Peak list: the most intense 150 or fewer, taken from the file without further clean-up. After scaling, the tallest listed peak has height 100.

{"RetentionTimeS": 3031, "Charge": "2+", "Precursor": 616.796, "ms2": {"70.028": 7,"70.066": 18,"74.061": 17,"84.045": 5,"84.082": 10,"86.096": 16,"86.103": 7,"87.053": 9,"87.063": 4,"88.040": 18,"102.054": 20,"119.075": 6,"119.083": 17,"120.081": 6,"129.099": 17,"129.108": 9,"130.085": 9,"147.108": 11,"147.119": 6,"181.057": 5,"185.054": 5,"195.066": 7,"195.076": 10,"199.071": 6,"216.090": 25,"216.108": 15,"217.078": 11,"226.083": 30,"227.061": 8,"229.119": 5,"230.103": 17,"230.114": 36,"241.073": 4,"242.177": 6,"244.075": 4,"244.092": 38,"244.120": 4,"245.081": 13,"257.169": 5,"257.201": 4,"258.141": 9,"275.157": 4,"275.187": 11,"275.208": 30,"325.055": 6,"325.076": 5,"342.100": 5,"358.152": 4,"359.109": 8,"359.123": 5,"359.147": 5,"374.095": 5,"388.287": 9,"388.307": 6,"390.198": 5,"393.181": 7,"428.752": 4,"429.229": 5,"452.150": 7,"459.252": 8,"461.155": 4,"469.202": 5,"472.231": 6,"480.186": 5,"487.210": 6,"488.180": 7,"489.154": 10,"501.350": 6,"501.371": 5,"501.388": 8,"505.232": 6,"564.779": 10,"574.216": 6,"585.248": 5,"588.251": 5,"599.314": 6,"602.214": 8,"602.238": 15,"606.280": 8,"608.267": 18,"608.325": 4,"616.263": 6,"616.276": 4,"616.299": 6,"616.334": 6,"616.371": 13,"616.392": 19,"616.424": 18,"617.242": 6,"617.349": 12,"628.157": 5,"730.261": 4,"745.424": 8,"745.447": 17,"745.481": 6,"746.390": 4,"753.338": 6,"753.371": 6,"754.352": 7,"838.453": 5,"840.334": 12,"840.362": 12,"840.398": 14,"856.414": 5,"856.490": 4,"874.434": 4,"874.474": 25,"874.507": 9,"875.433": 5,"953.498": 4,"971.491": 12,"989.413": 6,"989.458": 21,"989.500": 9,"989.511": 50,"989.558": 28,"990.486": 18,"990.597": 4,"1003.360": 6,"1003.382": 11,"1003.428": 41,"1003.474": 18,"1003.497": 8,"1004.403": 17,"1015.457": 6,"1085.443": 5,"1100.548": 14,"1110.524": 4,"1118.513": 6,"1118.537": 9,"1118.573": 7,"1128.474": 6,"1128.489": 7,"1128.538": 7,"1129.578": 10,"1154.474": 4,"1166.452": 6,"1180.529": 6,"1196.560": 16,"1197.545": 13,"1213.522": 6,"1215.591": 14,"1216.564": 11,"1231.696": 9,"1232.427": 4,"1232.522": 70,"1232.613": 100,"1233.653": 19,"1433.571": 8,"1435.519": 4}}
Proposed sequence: NEDEEDLIKK (confidence 99%)
Modifications: none | Elemental formula: C51H85N13O22 | Intensity explained: 33% | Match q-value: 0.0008 | Protein match: ATPase AAA-2 domain protein (Lreu_0045, A5VHJ7) | Protein's organism: Limosilactobacillus reuteri
Assigned peaks: y1 147.108; y2 275.208; y3 388.287; y4 501.388; y6 745.447; y7 874.474; y8 989.511; y9 1118.573; b2 244.092; b3 359.109; b4 488.180; y1-H2O 129.099; y1-NH3 130.085; y2-H2O 257.201; y7-H2O 856.490; y7-H2O++ 428.752; y7-NH3++ 429.229; y8-H2O 971.491; y9-H2O 1100.548; b2-H2O 226.083; b2-NH3 227.061; b3-NH3 342.100; a1 87.053; a2 216.090; p-NH3++ 608.267; p 1232.613; internal EEDL 487.210; E-H2O immonium 84.045; K-NH3 immonium 84.082; L/I immonium 86.096; D immonium 88.040; E immonium 102.054

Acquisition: Sample conditions: organism: Lactobacillus reuteri; strain: ATCC 23272; material: cell pellet; time: 60 h growth; medium: MRS broth, anaerobic. The sample was digested using trypsin. The instrument used was TripleTOF 5600.